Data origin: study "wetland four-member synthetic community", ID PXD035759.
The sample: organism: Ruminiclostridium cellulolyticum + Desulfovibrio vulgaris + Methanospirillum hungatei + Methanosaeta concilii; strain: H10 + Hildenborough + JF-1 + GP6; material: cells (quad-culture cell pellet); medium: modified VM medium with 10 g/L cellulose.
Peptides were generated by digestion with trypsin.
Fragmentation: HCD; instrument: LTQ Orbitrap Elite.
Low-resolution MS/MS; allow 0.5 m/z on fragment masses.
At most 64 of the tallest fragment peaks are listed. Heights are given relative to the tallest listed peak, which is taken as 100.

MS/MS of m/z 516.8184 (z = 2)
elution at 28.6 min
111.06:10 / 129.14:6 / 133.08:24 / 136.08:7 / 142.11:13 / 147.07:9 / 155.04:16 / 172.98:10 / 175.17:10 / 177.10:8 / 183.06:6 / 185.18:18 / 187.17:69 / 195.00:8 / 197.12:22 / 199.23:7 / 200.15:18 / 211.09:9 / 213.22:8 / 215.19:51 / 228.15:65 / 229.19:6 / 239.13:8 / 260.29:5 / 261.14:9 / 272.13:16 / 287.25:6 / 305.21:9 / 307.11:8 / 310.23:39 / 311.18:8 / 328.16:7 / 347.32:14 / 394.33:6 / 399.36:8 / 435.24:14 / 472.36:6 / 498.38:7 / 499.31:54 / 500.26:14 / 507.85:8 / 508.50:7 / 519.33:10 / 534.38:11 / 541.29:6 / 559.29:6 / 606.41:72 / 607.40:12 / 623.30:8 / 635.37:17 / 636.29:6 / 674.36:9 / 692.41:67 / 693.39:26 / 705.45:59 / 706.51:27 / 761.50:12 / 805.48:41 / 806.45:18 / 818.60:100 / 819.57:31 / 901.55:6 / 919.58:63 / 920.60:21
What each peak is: y1 (147.07) | y2 (260.29) | y3 (347.32) | y5 (519.33) | y6 (606.41) | y7 (705.45) | y8 (818.60) | y9 (919.58) | b2 (215.19) | b3 (328.16) | y1-H2O (129.14) | y9-H2O (901.55) | b2-H2O (197.12) | b3-H2O (310.23) | a2 (187.17) | a4 (399.36) | prec-H2O²⁺ (507.85) | y6 iso1 (607.40) | y7 iso1 (706.51) | y8 iso1 (819.57) | y9 iso1 (920.60)
Assignment: ITLVSATSIK
Match probability: 99%
Lower-ranked matches: none
Mods: none
Elemental formula: C46H85N11O15
Calculated monoisotopic mass: 1031.6227 Da
Error: -0.4 ppm
Explained intensity: 50%
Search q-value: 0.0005
From protein: IMP dehydrogenase/GMP reductase (Ccel_0394, B8I5W2)
Organism: Ruminiclostridium cellulolyticum
Observed mass: 1031.622 Da
Residues the ladder does not order: A6-T7